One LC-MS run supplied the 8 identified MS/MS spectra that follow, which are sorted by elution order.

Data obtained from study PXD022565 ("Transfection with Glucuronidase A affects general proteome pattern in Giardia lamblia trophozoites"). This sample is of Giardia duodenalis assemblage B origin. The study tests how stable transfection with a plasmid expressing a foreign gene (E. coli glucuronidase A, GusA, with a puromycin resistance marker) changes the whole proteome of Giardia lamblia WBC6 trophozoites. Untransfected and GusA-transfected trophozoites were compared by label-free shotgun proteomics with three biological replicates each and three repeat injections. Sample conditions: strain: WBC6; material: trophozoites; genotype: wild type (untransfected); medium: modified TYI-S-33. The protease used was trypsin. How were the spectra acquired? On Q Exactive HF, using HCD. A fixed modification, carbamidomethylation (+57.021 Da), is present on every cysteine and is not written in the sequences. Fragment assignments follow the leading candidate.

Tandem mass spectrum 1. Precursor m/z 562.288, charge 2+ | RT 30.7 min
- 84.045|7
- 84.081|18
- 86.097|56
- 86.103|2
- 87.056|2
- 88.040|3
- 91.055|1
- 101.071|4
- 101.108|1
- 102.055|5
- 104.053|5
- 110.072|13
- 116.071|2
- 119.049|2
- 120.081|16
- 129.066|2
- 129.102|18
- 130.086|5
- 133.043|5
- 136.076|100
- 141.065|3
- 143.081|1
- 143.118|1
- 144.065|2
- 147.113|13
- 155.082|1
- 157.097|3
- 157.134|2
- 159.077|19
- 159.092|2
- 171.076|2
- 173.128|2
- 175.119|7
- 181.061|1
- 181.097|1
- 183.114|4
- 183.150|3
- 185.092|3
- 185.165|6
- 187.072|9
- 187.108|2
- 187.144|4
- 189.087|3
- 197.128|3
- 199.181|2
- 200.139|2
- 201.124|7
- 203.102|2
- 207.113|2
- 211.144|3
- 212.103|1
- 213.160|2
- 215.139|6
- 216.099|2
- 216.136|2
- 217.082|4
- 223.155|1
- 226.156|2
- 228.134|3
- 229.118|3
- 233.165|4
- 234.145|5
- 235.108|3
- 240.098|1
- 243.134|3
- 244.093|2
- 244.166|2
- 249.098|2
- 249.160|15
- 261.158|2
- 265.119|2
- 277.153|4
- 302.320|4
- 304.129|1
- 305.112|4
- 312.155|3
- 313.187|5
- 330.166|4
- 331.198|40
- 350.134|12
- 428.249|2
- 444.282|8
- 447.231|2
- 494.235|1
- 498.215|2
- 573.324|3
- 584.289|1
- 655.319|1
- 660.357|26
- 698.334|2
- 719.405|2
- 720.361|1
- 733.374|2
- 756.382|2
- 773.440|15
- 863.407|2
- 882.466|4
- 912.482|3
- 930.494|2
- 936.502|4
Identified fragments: {"147.113": "y1 +K", "234.145": "y2 +S", "331.198": "y3 +P", "444.282": "y4 +L", "573.324": "y5 +E", "660.357": "y6 +S", "773.440": "y7 +L", "936.502": "y8 +Y", "187.072": "b2 +DA", "350.134": "b3 +Y", "129.102": "y1-H2O", "130.086": "y1-NH3", "216.136": "y2-H2O", "313.187": "y3-H2O", "88.040": "a1", "159.077": "a2", "157.097": "int. PS-CO", "173.128": "int. LS-CO", "183.114": "int. LS-H2O", "183.150": "int. LP-CO", "185.092": "int. PS", "189.087": "int. SE-CO", "201.124": "int. LS", "207.113": "int. AY-CO", "211.144": "int. LP", "215.139": "int. EL-CO", "217.082": "int. SE", "235.108": "int. AY", "243.134": "int. EL", "249.160": "int. YL-CO", "277.153": "int. YL", "312.155": "int. LSE-H2O", "330.166": "int. LSE", "84.045": "imm(E-H2O)", "84.081": "imm(K-NH3)", "86.097": "imm(L/I)", "101.108": "imm(K)", "102.055": "imm(E)", "136.076": "imm(Y)"}
Putative peptide: DAYLSELPSK with an M+1 precursor (prob. 0.99)
Formula: C50H79N11O18
Intensity explained: 73%
Bond coverage: 8 of 9
Order not fixed by the main ion series: D1-A2

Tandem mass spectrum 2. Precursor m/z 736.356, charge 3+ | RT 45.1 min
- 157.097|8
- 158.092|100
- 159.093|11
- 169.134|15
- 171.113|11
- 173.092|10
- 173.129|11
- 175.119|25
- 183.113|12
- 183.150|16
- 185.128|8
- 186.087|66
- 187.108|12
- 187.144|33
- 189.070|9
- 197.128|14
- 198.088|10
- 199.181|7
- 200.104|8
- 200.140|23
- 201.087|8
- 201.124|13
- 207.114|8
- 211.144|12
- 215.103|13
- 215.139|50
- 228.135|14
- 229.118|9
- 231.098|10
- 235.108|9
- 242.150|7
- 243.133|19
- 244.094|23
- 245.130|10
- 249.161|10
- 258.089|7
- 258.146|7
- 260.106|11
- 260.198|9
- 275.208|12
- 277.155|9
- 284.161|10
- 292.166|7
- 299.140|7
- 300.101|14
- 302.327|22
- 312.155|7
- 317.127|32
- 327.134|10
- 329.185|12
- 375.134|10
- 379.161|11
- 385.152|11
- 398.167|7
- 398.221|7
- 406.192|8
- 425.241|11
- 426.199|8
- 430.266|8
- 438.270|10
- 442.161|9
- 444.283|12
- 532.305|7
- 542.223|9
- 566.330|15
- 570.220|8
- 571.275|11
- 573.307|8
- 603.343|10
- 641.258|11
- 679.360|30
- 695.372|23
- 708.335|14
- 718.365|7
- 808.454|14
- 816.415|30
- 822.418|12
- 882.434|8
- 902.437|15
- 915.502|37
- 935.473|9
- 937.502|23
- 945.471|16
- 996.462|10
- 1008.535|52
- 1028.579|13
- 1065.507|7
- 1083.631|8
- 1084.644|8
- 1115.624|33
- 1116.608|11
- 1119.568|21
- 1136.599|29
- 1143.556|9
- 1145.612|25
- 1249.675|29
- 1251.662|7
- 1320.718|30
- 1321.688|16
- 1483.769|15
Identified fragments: {"275.208": "y2 +KK", "438.270": "y3 +Y", "566.330": "y4 +Q", "695.372": "y5 +E", "808.454": "y6 +I", "937.502": "y7 +E", "1008.535": "y8 +A", "1136.599": "y9 +Q", "1249.675": "y10 +L", "1320.718": "y11 +A", "1483.769": "y12 +Y", "945.471": "y16^2", "186.087": "b2 +NA", "317.127": "b3 +M", "1119.568": "y9-NH3", "300.101": "b3-NH3", "158.092": "a2", "244.094": "int. GAD", "260.106": "int. AMG", "375.134": "int. MGAD", "442.161": "int. DYY"}
Putative peptide: NAMGADYYALQAEIEQYKK with an M+1 precursor (prob. 0.99)
Formula: C98H148N24O32S
Intensity explained: 36%
Bond coverage: 13 of 18
Order not fixed by the main ion series: N1-A2, G4-Y7

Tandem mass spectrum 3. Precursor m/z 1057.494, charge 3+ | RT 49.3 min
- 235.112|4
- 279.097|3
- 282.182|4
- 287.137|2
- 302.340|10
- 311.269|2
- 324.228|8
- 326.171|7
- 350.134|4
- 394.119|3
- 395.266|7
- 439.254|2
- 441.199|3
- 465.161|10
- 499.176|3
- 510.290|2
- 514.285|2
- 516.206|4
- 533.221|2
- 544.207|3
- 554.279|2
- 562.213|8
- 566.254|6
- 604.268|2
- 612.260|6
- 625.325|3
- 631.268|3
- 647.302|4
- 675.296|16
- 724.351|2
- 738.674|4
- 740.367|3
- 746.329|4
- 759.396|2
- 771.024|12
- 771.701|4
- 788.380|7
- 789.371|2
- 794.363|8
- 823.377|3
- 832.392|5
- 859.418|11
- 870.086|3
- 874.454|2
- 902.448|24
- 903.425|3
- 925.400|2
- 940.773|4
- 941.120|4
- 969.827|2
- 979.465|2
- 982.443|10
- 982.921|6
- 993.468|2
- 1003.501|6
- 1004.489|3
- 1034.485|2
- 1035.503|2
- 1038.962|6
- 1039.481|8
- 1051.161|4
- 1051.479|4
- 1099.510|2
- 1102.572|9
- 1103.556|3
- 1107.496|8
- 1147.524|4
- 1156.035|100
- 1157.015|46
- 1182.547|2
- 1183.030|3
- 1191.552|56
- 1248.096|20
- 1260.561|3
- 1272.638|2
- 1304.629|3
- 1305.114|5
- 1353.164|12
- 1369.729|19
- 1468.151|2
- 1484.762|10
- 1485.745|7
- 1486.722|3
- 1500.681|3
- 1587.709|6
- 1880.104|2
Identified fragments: {"612.260": "y5", "566.254": "y9^2", "1260.561": "y10 +E", "1587.709": "y13 +VVE", "794.363": "y13^2", "925.400": "y15^2 +FD", "982.443": "y16^2 +N", "1038.962": "y17^2 +I", "1107.496": "y18^2 +H", "1156.035": "y19^2 +P", "1191.552": "y20^2 +A", "1248.096": "y21^2 +I", "1304.629": "y22^2 +I", "1353.164": "y23^2 +P", "235.112": "b2 +AY", "350.134": "b3 +D", "465.161": "b4 +D", "562.213": "b5 +P", "675.296": "b6 +I", "788.380": "b7 +I", "859.418": "b8 +A", "1147.524": "y19-NH3^2", "1182.547": "y20-H2O^2", "1183.030": "y20-NH3^2", "544.207": "b5-H2O", "647.302": "a6", "1051.161": "precursor-H2O^3", "1051.479": "precursor-NH3^3", "279.097": "int. YD", "282.182": "int. IAP", "324.228": "int. PII", "326.171": "int. DPI", "395.266": "int. PIIA", "439.254": "int. DPII", "441.199": "int. DDPI"}
Putative peptide: AYDDPIIAPHINFDVVEEYRAECGGYR with an M+1 precursor (prob. 0.99)
Formula: C141H205N37O45S
Intensity explained: 57%
Bond coverage: 15 of 26
Order not fixed by the main ion series: A1-Y2, F13-D14, V15-E17, Y19-E22, C23-R27

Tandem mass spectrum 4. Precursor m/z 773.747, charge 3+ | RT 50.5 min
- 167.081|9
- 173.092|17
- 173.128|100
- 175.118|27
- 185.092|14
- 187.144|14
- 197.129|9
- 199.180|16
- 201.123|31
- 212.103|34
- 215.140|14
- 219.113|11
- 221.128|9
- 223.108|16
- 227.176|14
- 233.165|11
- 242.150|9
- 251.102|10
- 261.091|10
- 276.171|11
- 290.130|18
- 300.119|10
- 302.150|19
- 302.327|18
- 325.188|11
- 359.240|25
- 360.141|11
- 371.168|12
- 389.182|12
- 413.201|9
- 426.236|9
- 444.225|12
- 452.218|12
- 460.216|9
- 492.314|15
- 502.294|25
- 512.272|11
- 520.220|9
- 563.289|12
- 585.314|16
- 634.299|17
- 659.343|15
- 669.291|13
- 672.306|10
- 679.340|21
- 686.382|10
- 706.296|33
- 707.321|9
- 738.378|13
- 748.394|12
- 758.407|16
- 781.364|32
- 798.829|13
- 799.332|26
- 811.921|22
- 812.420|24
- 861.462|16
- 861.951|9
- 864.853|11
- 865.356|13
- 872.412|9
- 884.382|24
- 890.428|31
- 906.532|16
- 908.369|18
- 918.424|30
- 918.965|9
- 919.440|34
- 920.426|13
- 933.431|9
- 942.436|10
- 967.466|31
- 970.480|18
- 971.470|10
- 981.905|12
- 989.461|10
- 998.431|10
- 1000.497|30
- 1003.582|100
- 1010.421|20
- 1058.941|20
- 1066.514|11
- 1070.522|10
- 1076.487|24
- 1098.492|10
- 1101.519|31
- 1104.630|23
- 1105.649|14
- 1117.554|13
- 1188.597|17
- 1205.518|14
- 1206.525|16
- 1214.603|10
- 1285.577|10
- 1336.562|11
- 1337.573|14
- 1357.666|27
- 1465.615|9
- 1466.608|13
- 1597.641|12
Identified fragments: {"173.128": "y3^2 +VVK", "492.314": "y4 +F", "906.532": "y8", "1003.582": "y9 +P", "502.294": "y9^2", "1104.630": "y10 +T", "276.171": "b2 +FK", "890.428": "b8", "1101.519": "b10 +PN", "1214.603": "b11 +I", "872.412": "b8-H2O", "300.119": "int. PSD", "325.188": "int. PNI", "413.201": "int. PSDL", "426.236": "int. PNIT", "512.272": "int. PSDLV", "659.343": "int. PSDLVF"}
Putative peptide: FKELGDEAPNITPSDLVFVVK with an M+1 precursor (prob. 0.90)
Formula: C107H168N24O33
Intensity explained: 25%
Bond coverage: 8 of 20
Order not fixed by the main ion series: F1-K2, E3-A8, P9-N10, S14-V17, V19-K21

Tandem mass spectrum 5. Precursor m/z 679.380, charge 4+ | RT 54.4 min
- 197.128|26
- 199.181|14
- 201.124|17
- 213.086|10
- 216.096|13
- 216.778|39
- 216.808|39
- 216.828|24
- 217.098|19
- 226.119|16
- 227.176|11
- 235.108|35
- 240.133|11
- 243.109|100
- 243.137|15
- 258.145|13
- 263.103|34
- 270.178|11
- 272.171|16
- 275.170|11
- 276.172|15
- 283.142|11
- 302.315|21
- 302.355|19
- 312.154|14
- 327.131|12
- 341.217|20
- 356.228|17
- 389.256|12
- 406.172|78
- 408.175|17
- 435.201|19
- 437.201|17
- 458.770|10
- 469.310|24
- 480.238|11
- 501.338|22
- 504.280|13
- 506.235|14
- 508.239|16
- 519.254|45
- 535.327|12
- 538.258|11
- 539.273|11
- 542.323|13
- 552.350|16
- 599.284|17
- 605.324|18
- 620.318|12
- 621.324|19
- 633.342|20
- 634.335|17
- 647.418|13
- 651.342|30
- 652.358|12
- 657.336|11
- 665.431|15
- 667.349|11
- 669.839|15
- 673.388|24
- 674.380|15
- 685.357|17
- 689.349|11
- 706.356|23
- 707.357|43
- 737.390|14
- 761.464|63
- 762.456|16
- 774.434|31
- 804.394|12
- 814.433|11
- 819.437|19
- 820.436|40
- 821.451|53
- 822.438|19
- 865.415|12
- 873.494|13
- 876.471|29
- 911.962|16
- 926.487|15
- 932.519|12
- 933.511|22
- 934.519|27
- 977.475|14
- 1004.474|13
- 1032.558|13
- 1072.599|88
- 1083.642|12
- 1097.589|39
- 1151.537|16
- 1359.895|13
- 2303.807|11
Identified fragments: {"275.170": "y2 +QK", "501.338": "y4 +LI", "761.464": "y6 +PY", "876.471": "y7 +D", "1072.599": "y9 +PV", "263.103": "b2 +FD", "538.258": "b4 +FK", "651.342": "b5 +I", "977.475": "b8 +PND", "821.451": "b14^2", "258.145": "y2-NH3", "762.456": "y13-NH3^2", "633.342": "b5-H2O", "634.335": "b5-NH3", "480.238": "b8-H2O^2", "235.108": "a2", "312.154": "int. DPV", "327.131": "int. PND", "356.228": "int. LNK", "389.256": "int. FKI", "469.310": "int. LNKI", "504.280": "int. DFKI", "552.350": "int. PVLNK", "665.431": "int. PVLNKI", "685.357": "int. PVDPYL"}
Putative peptide: FDFKIPNDPVLNKIPVDPYLIQK with an M+1 precursor (prob. 0.90)
Formula: C130H201N29O34
Intensity explained: 31%
Bond coverage: 9 of 22
Order not fixed by the main ion series: F1-D2, F3-K4, P6-D8, P9-I14, P15-V16, P18-Y19, Q22-K23

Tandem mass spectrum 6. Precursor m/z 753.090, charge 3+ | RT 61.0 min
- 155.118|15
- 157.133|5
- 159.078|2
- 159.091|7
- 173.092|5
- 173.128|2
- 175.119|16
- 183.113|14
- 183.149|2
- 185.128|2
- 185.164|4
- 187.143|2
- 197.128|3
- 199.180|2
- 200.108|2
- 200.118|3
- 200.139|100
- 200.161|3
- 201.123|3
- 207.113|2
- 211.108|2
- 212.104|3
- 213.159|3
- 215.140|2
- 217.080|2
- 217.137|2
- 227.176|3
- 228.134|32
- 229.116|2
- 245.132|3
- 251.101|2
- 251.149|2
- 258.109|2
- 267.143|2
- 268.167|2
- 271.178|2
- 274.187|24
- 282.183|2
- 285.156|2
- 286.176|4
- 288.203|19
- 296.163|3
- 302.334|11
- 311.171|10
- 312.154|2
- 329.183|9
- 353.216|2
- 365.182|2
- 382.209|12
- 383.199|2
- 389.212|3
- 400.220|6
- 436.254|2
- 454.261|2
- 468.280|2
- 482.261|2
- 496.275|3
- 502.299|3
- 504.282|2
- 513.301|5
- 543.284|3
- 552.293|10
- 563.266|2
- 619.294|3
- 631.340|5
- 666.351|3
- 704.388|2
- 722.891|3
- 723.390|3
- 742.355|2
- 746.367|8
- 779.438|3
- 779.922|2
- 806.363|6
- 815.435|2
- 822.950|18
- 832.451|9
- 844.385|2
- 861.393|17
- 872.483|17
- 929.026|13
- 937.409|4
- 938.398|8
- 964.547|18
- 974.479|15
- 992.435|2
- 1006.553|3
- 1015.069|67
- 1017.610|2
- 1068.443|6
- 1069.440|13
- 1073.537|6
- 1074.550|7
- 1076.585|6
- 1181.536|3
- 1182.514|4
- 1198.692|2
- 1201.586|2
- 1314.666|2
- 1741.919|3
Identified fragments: {"175.119": "y1 +R", "288.203": "y2 +L", "504.282": "y4 +SE", "704.388": "y6 +TV", "832.451": "y7 +Q", "552.293": "y9^2 +RD", "666.351": "y11^2 +ID", "722.891": "y12^2 +L", "779.438": "y13^2 +L", "822.950": "y14^2 +S", "872.483": "y15^2 +V", "929.026": "y16^2 +L", "964.547": "y17^2 +A", "1015.069": "y18^2 +T", "228.134": "b2 +NI", "329.183": "b3 +T", "400.220": "b4 +A", "513.301": "b5 +L", "271.178": "y2-NH3", "543.284": "y9-H2O^2", "1201.586": "y10-NH3", "1314.666": "y11-NH3", "1006.553": "y18-NH3^2", "211.108": "b2-NH3", "311.171": "b3-H2O", "312.154": "b3-NH3", "382.209": "b4-H2O", "496.275": "b5-NH3", "200.139": "a2", "157.133": "int. AL-CO", "173.092": "int. TA", "173.128": "int. SL-CO", "183.113": "int. SL-H2O", "185.128": "int. AL", "185.164": "int. LV-CO", "187.143": "int. IT-CO", "197.128": "int. IT-H2O", "199.180": "int. LL-CO", "201.123": "int. SL", "213.159": "int. LV", "215.140": "int. IT", "217.080": "int. SE", "227.176": "int. LL", "268.167": "int. ITA-H2O", "286.176": "int. ITA", "723.390": "y12^2 13C"}
Putative peptide: NITALVSLLIDRDQTVSELR with an M+1 precursor (prob. 0.99)
Formula: C97H170N28O33
Intensity explained: 65%
Bond coverage: 14 of 19
Order not fixed by the main ion series: N1-I2, I10-D11, R12-D13, T15-V16, S17-E18

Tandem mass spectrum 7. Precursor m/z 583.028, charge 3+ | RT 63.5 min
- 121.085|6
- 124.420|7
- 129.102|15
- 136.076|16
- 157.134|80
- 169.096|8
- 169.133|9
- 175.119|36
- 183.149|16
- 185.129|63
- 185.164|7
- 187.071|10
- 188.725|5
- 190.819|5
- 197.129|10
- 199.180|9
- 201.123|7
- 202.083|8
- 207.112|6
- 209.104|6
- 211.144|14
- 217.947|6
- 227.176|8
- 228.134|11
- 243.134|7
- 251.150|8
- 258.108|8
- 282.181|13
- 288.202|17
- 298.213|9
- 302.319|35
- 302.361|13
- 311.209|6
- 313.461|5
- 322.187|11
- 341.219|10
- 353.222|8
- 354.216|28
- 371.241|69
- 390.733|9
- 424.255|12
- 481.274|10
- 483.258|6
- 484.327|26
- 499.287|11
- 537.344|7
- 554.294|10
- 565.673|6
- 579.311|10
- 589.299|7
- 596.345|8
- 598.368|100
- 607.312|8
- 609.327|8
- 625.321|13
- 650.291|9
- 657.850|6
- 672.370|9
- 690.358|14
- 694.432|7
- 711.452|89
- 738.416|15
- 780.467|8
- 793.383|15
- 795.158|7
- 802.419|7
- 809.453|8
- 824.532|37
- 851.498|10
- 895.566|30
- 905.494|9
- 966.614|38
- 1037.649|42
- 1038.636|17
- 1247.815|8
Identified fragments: {"175.119": "y1 +R", "371.241": "y3 +PV", "484.327": "y4 +I", "598.368": "y5 +N", "711.452": "y6 +L", "824.532": "y7 +I", "895.566": "y8 +A", "966.614": "y9 +A", "1037.649": "y10 +A", "185.129": "b2 +AL", "298.213": "b3 +I", "499.287": "b5 +SN", "596.345": "b6 +P", "780.467": "b8 +LA", "851.498": "b9 +A", "354.216": "y3-NH3", "694.432": "y6-NH3", "481.274": "b5-H2O", "579.311": "b6-NH3", "157.134": "a2", "169.133": "int. PV-CO", "183.149": "int. PL-CO", "197.129": "int. PV", "199.180": "int. LI-CO", "201.123": "int. IS", "202.083": "int. SN", "211.144": "int. PL", "227.176": "int. LI", "228.134": "int. LN", "282.181": "int. PLA", "341.219": "int. ILN", "353.222": "int. PLAA", "424.255": "int. NIPV"}
Putative peptide: ALISNPLAAAILNIPVR with an M+1 precursor (prob. 0.99)
Formula: C80H140N22O21
Intensity explained: 68%
Bond coverage: 13 of 16
Order not fixed by the main ion series: A1-L2, S4-N5, P15-V16

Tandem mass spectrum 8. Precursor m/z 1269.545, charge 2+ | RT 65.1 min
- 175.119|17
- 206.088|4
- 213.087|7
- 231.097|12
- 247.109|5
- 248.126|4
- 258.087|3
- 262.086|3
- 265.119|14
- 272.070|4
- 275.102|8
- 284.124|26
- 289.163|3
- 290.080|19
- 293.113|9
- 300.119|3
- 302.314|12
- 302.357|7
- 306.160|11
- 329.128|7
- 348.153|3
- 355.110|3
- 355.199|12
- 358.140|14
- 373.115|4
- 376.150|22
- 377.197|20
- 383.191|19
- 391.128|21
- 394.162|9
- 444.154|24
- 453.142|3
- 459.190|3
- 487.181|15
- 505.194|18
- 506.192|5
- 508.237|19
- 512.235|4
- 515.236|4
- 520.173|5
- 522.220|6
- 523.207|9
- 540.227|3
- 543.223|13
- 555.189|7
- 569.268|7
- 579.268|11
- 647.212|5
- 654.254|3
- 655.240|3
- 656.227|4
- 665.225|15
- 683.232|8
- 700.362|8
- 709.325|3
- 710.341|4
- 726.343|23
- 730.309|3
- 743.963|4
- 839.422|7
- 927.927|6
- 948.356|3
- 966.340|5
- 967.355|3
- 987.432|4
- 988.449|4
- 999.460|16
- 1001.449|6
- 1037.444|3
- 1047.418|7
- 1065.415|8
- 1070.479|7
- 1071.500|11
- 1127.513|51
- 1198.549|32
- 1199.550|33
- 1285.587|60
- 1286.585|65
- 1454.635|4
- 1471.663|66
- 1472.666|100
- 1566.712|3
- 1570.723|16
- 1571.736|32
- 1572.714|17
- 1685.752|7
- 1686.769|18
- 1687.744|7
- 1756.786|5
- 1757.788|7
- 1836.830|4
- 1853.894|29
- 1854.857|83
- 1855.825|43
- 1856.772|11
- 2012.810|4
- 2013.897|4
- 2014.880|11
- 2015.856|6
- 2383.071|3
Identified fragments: {"175.119": "y1 +R", "306.160": "y2 +M", "377.197": "y3 +A", "508.237": "y4 +M", "579.268": "y5 +A", "726.343": "y6 +F", "839.422": "y7 +I", "999.460": "y8 +C", "1070.479": "y9 +A", "1127.513": "y10 +G", "1198.549": "y11 +A", "1285.587": "y12 +S", "1471.663": "y13 +W", "1570.723": "y14 +V", "1685.752": "y15 +D", "1756.786": "y16 +A", "2013.897": "y18 +CP", "293.113": "b2 +EY", "394.162": "b3 +T", "523.207": "b4 +E", "683.232": "b5 +C", "966.340": "b8 +PAD", "1065.415": "b9 +V", "709.325": "y6-NH3", "1454.635": "y13-NH3", "1836.830": "y17-NH3", "275.102": "b2-H2O", "376.150": "b3-H2O", "505.194": "b4-H2O", "665.225": "b5-H2O", "948.356": "b8-H2O", "1047.418": "b9-H2O", "265.119": "a2", "655.240": "a5", "284.124": "int. PAD", "329.128": "int. CPA", "373.115": "int. TEC-H2O", "383.191": "int. PADV", "391.128": "int. TEC", "444.154": "int. CPAD", "569.268": "int. PADVW", "1199.550": "y11 13C", "1286.585": "y12 13C", "1472.666": "y13 13C", "1571.736": "y14 13C", "1686.769": "y15 13C", "1757.788": "y16 13C"}
Putative peptide: EYTECPADVWSAGACIFAMAMR with an M+2 precursor (prob. 0.99)
Formula: C109H162N28O34S4
Intensity explained: 65%
Bond coverage: 20 of 21
Order not fixed by the main ion series: E1-Y2